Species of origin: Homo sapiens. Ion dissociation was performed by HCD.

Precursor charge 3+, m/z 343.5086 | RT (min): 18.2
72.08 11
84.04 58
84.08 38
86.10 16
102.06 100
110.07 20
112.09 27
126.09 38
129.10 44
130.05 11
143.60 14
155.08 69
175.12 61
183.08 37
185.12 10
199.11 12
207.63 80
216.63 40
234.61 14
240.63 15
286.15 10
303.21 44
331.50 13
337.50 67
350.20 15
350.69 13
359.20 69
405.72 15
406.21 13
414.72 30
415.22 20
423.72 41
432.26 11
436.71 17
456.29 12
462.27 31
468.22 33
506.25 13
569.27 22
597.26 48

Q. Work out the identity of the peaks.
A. 175.12: y_1 +R; 303.21: y_2 +K; 432.26: y_3 +E; 216.63: y_3 2+; 359.20: y_5 2+ +RE; 423.72: y_6 2+ +E; 183.08: b_2 +(-17.03)-QA; 468.22: b_4 +ER; 234.61: b_4 2+; 597.26: b_5 +E; 143.60: y_2-NH3 2+; 207.63: y_3-H2O 2+; 350.20: y_5-H2O 2+; 414.72: y_6-H2O 2+; 415.22: y_6-NH3 2+; 84.04: a_1; 155.08: a_2; 569.27: a_5; 337.50: precursor-H2O 3+; 286.15: internal ER; 84.08: immonium K-NH3; 102.06: immonium E; 112.09: immonium R-NH3

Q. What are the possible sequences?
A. (-17.03)-QAEREEKR
Match probability: 98%
Competing matches: none close

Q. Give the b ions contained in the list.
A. b2, b4 and b5.

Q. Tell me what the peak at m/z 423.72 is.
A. m/z 423.72 corresponds to y_6 2+, i.e. the last 6 residues (EREEKR), charge 2+.

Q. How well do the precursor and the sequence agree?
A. The m/z calculates to 343.5088, so the error is -0.7 ppm.